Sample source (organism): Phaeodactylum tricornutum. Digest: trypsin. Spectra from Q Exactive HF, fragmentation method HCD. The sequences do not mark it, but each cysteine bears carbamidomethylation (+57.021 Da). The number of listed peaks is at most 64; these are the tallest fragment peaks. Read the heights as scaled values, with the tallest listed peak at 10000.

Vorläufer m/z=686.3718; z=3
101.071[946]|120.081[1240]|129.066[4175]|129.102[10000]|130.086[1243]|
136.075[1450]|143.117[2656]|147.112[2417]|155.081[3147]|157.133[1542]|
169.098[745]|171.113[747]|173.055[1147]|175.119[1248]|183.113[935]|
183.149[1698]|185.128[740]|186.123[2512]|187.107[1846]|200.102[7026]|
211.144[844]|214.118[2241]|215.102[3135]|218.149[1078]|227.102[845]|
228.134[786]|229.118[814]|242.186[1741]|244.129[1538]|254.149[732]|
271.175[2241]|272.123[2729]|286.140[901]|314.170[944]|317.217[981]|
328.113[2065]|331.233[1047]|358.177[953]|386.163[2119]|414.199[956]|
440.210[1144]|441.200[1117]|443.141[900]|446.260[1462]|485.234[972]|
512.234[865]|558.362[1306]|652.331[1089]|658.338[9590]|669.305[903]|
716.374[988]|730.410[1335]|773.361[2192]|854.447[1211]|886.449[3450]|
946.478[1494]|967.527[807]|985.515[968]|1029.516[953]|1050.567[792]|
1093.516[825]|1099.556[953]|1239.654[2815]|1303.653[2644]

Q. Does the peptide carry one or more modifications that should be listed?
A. Yes - oxidation on M11.

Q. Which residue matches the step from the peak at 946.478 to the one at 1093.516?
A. The residue matching the gap of 147.038 is methionine (M) with oxidation, residue mass 147.035.

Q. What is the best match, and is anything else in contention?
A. AGAVDVIKPIM[Oxidation]SEGDLQGLK [very high, 99%]

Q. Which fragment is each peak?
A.
| m/z | ion |
|---|---|
| 101.071 | a2 |
| 129.066 | b2 |
| 129.102 | y1-H2O |
| 130.086 | y1-NH3 |
| 147.112 | y1 |
| 200.102 | b3 |
| 228.134 | int(GAV) |
| 242.186 | y2-H2O |
| 286.140 | int(AVD) |
| 314.170 | int(VDV) |
| 317.217 | y3 |
| 358.177 | int(PIM[Oxidation]) |
| 414.199 | b5 |
| 558.362 | y5 |
| 652.331 | y12++ |
| 716.374 | y13++ |
| 730.410 | y7 |
| 946.478 | y9 |
| 1029.516 | y10-CH4SO |
| 1093.516 | y10 |
| 1239.654 | y12-CH4SO |
| 1303.653 | y12 |